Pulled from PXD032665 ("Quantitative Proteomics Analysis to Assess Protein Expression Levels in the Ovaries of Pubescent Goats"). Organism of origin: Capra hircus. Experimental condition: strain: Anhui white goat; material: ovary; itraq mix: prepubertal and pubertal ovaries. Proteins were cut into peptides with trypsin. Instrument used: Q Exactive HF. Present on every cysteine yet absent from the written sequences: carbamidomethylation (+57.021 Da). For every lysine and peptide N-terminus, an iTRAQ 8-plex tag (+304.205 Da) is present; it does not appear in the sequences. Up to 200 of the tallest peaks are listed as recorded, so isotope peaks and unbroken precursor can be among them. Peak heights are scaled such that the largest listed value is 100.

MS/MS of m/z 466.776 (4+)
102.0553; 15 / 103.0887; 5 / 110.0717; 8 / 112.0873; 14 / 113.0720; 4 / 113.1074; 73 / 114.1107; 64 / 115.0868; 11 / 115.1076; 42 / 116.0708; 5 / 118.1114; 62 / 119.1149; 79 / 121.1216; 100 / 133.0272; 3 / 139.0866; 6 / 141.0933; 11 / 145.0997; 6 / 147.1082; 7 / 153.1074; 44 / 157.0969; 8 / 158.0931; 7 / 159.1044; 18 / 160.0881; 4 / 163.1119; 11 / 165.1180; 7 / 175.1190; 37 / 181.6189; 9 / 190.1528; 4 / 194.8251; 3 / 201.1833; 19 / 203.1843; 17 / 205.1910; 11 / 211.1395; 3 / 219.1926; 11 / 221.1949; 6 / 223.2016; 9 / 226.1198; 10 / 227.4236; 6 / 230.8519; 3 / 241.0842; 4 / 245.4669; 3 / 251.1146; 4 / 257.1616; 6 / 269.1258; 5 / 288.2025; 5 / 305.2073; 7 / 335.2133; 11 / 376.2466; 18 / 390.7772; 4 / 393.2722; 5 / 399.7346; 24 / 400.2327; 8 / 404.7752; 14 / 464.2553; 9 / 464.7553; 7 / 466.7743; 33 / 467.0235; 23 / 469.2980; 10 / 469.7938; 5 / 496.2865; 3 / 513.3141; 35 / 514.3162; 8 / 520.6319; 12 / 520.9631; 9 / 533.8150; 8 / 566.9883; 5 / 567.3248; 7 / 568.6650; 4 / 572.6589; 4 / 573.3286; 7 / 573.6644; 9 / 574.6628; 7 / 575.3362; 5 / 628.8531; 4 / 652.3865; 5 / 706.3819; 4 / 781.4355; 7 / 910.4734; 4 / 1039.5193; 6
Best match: AKEEERPQIR
Certainty: 0.99
Elemental formula: C66[13C]14H138N24[15N]2O24
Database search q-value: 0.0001
Precursor neutral mass: 1863.075 Da
Order taken from the database: P7-Q8
Peak labels:
102.0553 imm E
112.0873 imm R-17
113.1074 reporter
114.1107 reporter
115.1076 reporter
118.1114 reporter
119.1149 reporter
121.1216 reporter
158.0931 y1-17
175.1190 y1
257.1616 y4(2+)
288.2025 y2
335.2133 y5(2+)
376.2466 b1
399.7346 y6(2+)
400.2327 y6(2+) isotope
404.7752 b2(2+)
464.2553 y7(2+)
464.7553 y7(2+) isotope
466.7743 precursor(4+)
467.0235 precursor(4+) isotope
469.2980 b3(2+)
496.2865 y4-17
513.3141 y4
514.3162 y4 isotope
533.8150 b4(2+)
652.3865 y5-17
781.4355 y6-17
910.4734 y7-17
1039.5193 y8-17